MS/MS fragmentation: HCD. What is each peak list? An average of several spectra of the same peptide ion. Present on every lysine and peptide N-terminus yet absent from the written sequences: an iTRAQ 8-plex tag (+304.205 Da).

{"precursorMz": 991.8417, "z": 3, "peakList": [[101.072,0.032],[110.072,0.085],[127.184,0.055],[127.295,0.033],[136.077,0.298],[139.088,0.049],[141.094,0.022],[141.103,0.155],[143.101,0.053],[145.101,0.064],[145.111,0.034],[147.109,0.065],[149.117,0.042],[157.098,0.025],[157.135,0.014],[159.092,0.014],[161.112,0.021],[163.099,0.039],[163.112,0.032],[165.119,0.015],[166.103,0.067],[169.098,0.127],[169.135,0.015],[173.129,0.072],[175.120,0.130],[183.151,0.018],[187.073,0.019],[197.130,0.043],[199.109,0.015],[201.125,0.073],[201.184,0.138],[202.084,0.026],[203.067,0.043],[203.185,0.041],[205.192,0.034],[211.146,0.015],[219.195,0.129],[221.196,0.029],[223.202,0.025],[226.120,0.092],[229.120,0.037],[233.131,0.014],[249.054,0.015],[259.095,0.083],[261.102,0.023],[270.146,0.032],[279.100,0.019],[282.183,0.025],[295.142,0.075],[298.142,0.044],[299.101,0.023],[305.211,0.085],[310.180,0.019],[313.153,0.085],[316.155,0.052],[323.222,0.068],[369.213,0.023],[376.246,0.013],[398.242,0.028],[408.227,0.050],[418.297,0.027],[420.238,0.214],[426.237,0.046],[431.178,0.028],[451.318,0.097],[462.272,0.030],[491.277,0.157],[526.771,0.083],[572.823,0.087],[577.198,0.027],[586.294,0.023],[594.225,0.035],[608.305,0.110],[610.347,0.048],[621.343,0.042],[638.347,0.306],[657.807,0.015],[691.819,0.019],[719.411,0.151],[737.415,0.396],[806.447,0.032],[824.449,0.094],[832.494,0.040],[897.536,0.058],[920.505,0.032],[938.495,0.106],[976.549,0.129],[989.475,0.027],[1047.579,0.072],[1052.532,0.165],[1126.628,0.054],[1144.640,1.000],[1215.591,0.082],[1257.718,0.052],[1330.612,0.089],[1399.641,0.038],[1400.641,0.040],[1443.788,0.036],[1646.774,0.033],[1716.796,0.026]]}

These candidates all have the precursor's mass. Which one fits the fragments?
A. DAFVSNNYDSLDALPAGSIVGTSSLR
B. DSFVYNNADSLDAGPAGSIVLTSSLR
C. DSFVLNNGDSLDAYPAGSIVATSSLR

Answer: A

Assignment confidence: 99%
Peak assignments: 1144.640 -> y12+, 737.415 -> b4+, 638.347 -> b3+, 136.077 -> Imm-Y, 420.238 -> b1+, 1052.532 -> b7+, 491.277 -> b2+, 141.103 -> internal-PA-CO, 719.411 -> y7+, 175.120 -> y1+, 976.549 -> y10+, 169.098 -> internal-PA, 938.495 -> b6+, 824.449 -> b5+, 226.120 -> internal-PAG, 1330.612 -> b9+, 572.823 -> y12++, 313.153 -> internal-PAGS, 305.211 -> cleaved tag, 1215.591 -> b8+, 201.125 -> internal-SL, 173.129 -> internal-SL-CO, 1047.579 -> y11+, 1126.628 -> y12-H2O+, 1257.718 -> y13+, 316.155 -> internal-DSL, 408.227 -> y8-NH3++, 610.347 -> a3+, 426.237 -> internal-PAGSI, 298.142 -> internal-DSL-H2O, 203.067 -> internal-DS, 1400.641 -> b10-NH3+, 832.494 -> y8+, 1399.641 -> b10-H2O+, 229.120 -> internal-LD, 1443.788 -> y15+, 806.447 -> b5-H2O+, 462.272 -> y4+, 431.178 -> internal-DSLD, 202.084 -> internal-SN, 1716.796 -> b13+, 282.183 -> internal-ALP, 157.098 -> internal-VG, 187.073 -> internal-DA, 279.100 -> internal-YD, 183.151 -> internal-LP-CO, 211.146 -> internal-LP